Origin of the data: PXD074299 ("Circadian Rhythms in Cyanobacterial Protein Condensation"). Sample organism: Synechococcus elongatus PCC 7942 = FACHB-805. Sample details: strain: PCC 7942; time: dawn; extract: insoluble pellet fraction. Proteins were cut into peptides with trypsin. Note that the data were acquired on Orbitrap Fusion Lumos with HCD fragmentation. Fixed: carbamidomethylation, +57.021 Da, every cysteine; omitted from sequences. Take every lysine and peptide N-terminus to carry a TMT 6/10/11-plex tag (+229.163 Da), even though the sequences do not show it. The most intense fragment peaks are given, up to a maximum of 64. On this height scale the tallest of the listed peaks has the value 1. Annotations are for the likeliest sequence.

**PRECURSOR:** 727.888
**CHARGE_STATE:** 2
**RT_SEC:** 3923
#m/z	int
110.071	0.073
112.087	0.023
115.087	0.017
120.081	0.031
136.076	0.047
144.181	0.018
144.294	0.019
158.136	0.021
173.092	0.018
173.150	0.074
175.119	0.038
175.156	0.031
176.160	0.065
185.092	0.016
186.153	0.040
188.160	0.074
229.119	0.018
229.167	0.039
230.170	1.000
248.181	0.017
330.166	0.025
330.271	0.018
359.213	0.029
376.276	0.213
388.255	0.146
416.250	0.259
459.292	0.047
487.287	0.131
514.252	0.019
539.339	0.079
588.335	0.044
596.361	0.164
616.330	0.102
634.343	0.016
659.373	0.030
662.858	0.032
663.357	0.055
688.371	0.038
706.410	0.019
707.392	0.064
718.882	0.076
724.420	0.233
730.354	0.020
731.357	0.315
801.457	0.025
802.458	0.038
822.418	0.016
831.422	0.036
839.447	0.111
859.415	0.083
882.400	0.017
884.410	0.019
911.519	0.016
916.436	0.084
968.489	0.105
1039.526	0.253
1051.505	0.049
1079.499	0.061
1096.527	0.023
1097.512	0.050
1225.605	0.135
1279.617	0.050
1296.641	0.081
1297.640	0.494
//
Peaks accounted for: 136.08 imm Y, 230.17 intact tag, 376.28 y1, 388.26 a1, 416.25 b1, 459.29 a2, 487.29 b2, 539.34 y2, 588.34 a3, 596.36 y3, 616.33 b3, 706.41 y4-H2O, 707.39 y4-NH3, 718.88 p-H2O(2+), 724.42 y4, 731.36 b4, 822.42 y5-NH3, 831.42 a5, 839.45 y5, 859.42 b5, 916.44 b6, 968.49 y6, 1039.53 y7, 1051.51 a7, 1079.50 b7
Assignment: WAEDQGYK 99%
Theoretical neutral mass: 1453.7607 Da | Explained intensity: 67% | Bond coverage: 7 of 7 | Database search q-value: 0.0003 | Order not fixed by the main ion series: none